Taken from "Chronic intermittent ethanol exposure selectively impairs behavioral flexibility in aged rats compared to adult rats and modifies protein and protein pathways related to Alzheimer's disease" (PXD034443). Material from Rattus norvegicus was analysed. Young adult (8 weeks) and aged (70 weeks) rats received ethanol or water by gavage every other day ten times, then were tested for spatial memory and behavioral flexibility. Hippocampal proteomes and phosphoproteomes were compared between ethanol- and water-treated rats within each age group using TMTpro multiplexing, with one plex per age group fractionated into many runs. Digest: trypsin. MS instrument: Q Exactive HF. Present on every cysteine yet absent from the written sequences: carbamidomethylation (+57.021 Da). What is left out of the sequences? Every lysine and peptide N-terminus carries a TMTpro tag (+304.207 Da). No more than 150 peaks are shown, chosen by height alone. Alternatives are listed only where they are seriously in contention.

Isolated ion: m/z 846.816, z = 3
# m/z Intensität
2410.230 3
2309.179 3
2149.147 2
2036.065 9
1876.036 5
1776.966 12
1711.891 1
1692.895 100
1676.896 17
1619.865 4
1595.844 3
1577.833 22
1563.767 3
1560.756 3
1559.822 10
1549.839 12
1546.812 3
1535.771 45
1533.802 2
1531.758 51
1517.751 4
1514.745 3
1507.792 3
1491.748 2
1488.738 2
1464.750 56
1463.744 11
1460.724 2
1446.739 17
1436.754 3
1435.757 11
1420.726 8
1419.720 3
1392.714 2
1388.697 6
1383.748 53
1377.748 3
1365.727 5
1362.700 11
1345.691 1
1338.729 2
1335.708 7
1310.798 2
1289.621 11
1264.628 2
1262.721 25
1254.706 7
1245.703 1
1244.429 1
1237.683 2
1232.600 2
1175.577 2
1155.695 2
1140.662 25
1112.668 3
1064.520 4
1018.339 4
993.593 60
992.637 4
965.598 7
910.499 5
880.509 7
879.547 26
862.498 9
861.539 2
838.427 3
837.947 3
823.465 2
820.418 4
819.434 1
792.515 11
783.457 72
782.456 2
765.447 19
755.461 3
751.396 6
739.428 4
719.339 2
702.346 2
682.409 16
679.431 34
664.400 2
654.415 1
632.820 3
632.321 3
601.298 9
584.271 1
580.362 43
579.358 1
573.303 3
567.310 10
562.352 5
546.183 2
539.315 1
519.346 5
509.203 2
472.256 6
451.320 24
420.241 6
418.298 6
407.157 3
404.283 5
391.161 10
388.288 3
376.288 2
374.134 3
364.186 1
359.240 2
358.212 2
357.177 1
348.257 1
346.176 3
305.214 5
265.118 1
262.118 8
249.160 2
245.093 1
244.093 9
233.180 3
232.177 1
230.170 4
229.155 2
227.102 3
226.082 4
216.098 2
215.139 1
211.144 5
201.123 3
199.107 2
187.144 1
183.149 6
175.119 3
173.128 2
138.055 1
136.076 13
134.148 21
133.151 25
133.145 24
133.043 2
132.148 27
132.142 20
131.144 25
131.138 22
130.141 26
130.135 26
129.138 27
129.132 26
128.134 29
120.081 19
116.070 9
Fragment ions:
y1+	451.32
y2+	580.36
y3+	679.43
y4+	792.52
y5+	879.55
y6+	992.64
y7+	1155.70
b1+	418.30
b2+	519.35
b3+	682.41
b4+	783.46
b5+	880.51
b6+	993.59
b7+	1140.66
b8+	1254.71
b9+	1383.75
b10+	1546.81
y2-H2O+	562.35
y5-H2O+	861.54
b3-H2O+	664.40
b4-H2O+	765.45
b5-H2O+	862.50
b8-NH3+	1237.68
b9-H2O+	1365.73
a3+	654.42
a4+	755.46
a6+	965.60
a7+	1112.67
internal IS-CO	173.13
internal PI-CO	183.15
internal TP	199.11
internal IS	201.12
internal PI	211.14
internal NE-CO	216.10
internal NE-H2O	226.08
internal NE	244.09
internal FN	262.12
internal TY	265.12
internal YIS-H2O	346.18
internal PIF	358.21
internal YIS	364.19
internal FNE	391.16
internal NEY	407.16
internal PIFN	472.26
internal PIFNE	601.30
Imm-F	120.08
Imm-Y	136.08
intact tag	305.21
reporter	128.13
reporter	129.13
reporter	129.14
reporter	130.14
reporter	130.14
reporter	131.14
reporter	131.14
reporter	132.14
reporter	132.15
reporter	133.15
reporter	133.15
reporter	134.15
Leading candidate: LTYTPIFNEYISLVEK (0.99)
Modifications: only the fixed ones
Explained intensity: 58%
Bonds covered: 15 of 15
Species: Rattus norvegicus
Measured neutral mass: 2537.426 Da
Stretches of unproven order: none